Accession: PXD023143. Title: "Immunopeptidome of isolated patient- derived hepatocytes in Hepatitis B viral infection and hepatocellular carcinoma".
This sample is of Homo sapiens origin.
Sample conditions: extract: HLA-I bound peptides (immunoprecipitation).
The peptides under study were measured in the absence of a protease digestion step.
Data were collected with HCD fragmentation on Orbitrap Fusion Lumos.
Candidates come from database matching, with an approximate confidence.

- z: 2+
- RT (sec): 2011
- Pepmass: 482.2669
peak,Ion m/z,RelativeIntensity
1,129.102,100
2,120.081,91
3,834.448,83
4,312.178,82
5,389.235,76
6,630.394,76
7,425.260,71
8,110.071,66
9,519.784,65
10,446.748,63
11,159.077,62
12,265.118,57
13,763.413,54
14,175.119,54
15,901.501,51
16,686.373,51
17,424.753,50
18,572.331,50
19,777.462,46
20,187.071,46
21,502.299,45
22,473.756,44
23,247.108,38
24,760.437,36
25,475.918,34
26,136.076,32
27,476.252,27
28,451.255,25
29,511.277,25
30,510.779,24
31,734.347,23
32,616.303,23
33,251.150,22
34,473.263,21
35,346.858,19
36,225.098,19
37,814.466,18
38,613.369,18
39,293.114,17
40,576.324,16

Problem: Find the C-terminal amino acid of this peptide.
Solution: Alanine (A)

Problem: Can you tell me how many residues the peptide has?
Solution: 9 residues in total.

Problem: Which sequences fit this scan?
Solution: DAFKKIGNA
Assignment confidence: 99%
Runners-up: none

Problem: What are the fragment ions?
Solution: 120.081 F immonium, 159.077 a2, 187.071 b2, 389.235 y7(2+), 424.753 y8(2+), 473.263 precursor-H2O(2+), 473.756 precursor-NH3(2+), 502.299 y5, 613.369 y6-NH3, 630.394 y6, 760.437 b7, 777.462 y7
Likely also present: EYIHSKNFIHR [z=3] - 175.119 y1, 293.114 b2, 312.178 y2, 425.260 y3, 572.331 y4, 686.373 y5, 814.466 y6, 901.501 y7